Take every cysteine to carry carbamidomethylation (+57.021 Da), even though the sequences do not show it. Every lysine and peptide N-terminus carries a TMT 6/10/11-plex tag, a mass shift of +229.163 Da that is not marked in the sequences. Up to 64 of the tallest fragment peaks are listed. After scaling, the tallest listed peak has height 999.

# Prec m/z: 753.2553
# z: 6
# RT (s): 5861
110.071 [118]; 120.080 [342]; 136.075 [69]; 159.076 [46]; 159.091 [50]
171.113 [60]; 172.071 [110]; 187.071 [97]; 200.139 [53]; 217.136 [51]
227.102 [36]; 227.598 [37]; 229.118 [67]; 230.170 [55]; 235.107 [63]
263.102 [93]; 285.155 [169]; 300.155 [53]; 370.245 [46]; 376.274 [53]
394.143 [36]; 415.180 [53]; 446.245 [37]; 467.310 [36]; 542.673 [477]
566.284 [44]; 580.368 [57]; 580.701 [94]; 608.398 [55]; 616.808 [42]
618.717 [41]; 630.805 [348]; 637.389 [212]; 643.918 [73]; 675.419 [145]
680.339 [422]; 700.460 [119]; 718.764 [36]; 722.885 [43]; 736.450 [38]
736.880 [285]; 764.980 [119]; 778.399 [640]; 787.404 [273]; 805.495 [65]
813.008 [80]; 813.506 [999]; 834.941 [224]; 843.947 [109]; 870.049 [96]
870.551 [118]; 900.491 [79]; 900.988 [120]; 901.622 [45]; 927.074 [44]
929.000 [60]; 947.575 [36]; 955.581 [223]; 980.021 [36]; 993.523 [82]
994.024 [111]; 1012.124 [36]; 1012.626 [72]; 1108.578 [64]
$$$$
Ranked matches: {"SELNAYSHEVITILGEIDFMLGNLPELASARPAKK": "99%"}
Modifications: only the fixed ones; Molecular formula: C195[13C]12H336N47[15N]3O59S; Monoisotopic mass: 4513.4863 Da; Precursor error: +0.4 ppm; Bond coverage: 22 of 34; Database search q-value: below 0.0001
Ions assigned: H immonium (110.071); F immonium (120.080); Y immonium (136.075); int(AS) (159.076); int(LG) (171.113); int(GN) (172.071); int(GE) (187.071); int(PE) (227.102); int(EV) (229.118); intact tag (230.170); int(AY) (235.107); int(DF) (263.102); int(LGN) (285.155); int(LGE) (300.155); y1 (376.274); int(DFM) (394.143); int(GEID) (415.180); b2 (446.245); y9³⁺ (467.310); y11³⁺ (542.673); b8²⁺ (566.284); y12³⁺ (580.368); y12³⁺ 13C (580.701); y7²⁺ (608.398); b9²⁺ (630.805); y14³⁺ (637.389); y8²⁺ (643.918); b10²⁺ (680.339); y9²⁺ (700.460); y16³⁺ (718.764); b11²⁺ (736.880); y10²⁺ (764.980); b12-H2O²⁺ (778.399); b12²⁺ (787.404); y11²⁺ (813.506); b13-H2O²⁺ (834.941); b13²⁺ (843.947); y12²⁺ (870.049); y12²⁺ 13C (870.551); b14²⁺ (900.491); b14²⁺ 13C (900.988); y4 (901.622); y13²⁺ (927.074); b15²⁺ (929.000); y14²⁺ (955.581); b16²⁺ (993.523); b16²⁺ 13C (994.024); y15²⁺ (1012.124); y15²⁺ 13C (1012.626)

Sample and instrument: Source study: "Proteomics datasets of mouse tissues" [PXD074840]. Origin (species): Mus musculus. Recorded for this sample: strain: C57BL/6N; sex: male and female mixed in TMT set. The protease used was trypsin. Acquired on Orbitrap Exploris 240 with HCD.